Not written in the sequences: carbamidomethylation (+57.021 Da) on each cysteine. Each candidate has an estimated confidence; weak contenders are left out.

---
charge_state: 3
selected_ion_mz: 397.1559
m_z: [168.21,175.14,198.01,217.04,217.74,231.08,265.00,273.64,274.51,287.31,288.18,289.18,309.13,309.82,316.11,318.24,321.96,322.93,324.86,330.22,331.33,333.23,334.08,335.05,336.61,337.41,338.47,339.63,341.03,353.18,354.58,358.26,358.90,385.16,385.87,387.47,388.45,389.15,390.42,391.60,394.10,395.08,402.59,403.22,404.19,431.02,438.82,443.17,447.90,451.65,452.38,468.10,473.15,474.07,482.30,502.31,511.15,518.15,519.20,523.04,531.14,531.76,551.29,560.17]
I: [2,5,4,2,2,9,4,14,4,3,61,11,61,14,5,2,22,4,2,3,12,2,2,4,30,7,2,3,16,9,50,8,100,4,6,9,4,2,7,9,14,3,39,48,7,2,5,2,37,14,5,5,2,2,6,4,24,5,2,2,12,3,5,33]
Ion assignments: none made
Match: none found
Observed mass: 1188.446 Da

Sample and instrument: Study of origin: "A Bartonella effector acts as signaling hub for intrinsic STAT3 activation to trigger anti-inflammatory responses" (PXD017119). Sample from Mus musculus. Sample conditions: strain: JAWS II; extract: TiO2 phosphopeptide enrichment. The mass spectrometer was LTQ Orbitrap Elite. Fragment m/z values are accurate only to about 0.5.